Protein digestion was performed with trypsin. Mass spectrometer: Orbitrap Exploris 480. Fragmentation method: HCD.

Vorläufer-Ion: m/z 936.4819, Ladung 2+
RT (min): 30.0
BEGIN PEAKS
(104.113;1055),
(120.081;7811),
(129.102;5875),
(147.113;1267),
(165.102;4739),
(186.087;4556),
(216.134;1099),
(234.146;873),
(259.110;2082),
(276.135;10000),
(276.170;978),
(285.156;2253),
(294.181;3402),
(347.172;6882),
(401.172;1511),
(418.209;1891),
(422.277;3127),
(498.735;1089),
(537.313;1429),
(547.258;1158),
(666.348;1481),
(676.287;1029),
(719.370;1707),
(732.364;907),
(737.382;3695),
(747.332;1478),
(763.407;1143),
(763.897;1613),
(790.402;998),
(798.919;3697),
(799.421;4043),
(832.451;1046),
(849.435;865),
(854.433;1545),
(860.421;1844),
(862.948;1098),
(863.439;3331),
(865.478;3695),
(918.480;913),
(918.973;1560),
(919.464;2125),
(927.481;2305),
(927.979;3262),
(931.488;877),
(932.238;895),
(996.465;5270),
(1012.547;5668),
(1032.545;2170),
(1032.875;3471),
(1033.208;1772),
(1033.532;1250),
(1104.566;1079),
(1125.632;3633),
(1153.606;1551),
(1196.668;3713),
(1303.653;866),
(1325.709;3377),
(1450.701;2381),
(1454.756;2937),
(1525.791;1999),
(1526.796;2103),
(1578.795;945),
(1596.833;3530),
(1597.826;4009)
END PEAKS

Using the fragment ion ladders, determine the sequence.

From precursor m/z 936.4819 and charge 2+, the neutral mass comes to 1870.949 Da.

y ladder (C-terminus first), start = water + proton (19.018):
y1 147.113: +128.095 = K
y2 294.181: +147.068 = F
y3 422.277: +128.096 = K
y5 666.348: +244.071 = a gap that could be D + E, or M(+15.99) + P
y6 737.382: +71.034 = A
y7 865.478: +128.096 = K
y8 1012.547: +147.069 = F
y9 1125.632: +113.085 = L/I
y10 1196.668: +71.036 = A
y11 1325.709: +129.041 = E
y12 1454.756: +129.047 = E
y13 1525.791: +71.035 = A
y14 1596.833: +71.042 = A
The last y ion falls 275.12 short of MH+, which corresponds to a gap that could be F + Q, or K + M(+15.99)

b series, read from the N-terminus, starting from a proton (1.007):
b2 276.135: +275.128 = a gap that could be F + Q, or K + M(+15.99)
b3 347.172: +71.037 = A
b4 418.209: +71.037 = A
b5 547.258: +129.049 = E
b6 676.287: +129.029 = E
b7 747.332: +71.045 = A
b8 860.421: +113.089 = L/I
b(n) 1450.701: +590.280 = residues not identified by this step
b(n) 1578.795: +128.094 = K
Subtract the last b ion from the whole peptide (MH+, less water): 275.15 = a gap that could be F + K

Result: (275.128 Da)AAEEALFKA(244.071 Da)KFK, incomplete where a mass is shown. Any L could be I.

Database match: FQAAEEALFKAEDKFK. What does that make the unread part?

- FQ: calculated 275.127, observed 275.128
- ED: calculated 244.070, observed 244.071
Whole peptide: calculated 1870.947 Da, measured 1870.949.

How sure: almost certain
Annotation: 120.081 is F immonium; 129.102 is y(1)-H2O; 147.113 is y(1); 259.110 is b(2)-NH3; 276.135 is b(2); 276.170 is y(2)-H2O; 294.181 is y(2); 347.172 is b(3); 418.209 is b(4); 422.277 is y(3); 547.258 is b(5); 666.348 is y(5); 676.287 is b(6); 719.370 is y(6)-H2O; 737.382 is y(6); 747.332 is b(7); 763.407 is y(13)^2; 790.402 is y(14)-NH3^2; 798.919 is y(14)^2; 799.421 is y(14)^2+i; 854.433 is b(15)-H2O^2; 860.421 is b(8); 862.948 is y(15)^2; 865.478 is y(7); 927.481 is prec-H2O^2; 927.979 is prec-H2O^2+i; 1012.547 is y(8); 1125.632 is y(9); 1196.668 is y(10); 1325.709 is y(11); 1450.701 is b(13); 1454.756 is y(12); 1525.791 is y(13); 1526.796 is y(13)+i; 1578.795 is b(14); 1596.833 is y(14); 1597.826 is y(14)+i